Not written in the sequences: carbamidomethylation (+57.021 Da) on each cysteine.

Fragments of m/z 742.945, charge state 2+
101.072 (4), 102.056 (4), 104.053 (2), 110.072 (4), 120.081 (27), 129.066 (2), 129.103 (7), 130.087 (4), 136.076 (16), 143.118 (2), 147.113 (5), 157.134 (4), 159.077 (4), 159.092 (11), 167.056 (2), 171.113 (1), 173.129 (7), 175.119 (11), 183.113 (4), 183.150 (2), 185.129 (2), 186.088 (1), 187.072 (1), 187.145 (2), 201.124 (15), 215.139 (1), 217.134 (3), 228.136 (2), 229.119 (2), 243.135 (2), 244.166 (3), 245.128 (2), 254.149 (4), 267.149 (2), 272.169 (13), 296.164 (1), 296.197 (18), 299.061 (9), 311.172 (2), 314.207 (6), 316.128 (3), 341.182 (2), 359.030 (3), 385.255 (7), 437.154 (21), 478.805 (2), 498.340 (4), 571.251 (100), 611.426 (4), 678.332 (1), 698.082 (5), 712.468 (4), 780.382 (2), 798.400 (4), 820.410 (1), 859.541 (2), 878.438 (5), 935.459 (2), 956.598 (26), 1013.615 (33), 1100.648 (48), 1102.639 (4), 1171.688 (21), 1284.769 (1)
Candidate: LSLASGPFTLLLPR (confidence 99%)
Monoisotopic mass: 1483.8762 Da
Share of listed intensity explained: 52%
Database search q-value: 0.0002
Protein: Uncharacterized protein (Tb06.2N9.820, Q584W5)
Organism: Trypanosoma brucei
Precursor neutral mass: 1483.875 Da
Matched peaks:
175.119: y1+
272.169: y2+
385.255: y3+
498.340: y4+
611.426: y5+
712.468: y6+
859.541: y7+
956.598: y8+
478.805: y8++
1013.615: y9+
1171.688: y11+
1284.769: y12+
201.124: b2+
314.207: b3+
1100.648: b11+
183.113: b2-H2O+
296.197: b3-H2O+
173.129: a2+
157.134: internal LA-CO
159.077: internal AS
185.129: internal LA
187.145: internal TL-CO
215.139: internal TL
217.134: internal PF-CO
245.128: internal PF
120.081: F immonium

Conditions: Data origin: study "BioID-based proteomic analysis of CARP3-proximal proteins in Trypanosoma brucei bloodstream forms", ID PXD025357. The sample was sourced from Trypanosoma brucei. Sample details: material: cells; time: bloodstream form. Peptides were generated by digestion with trypsin. The measurements were made on Q Exactive. The software merged each recognised isotope cluster into one peak at charge 1.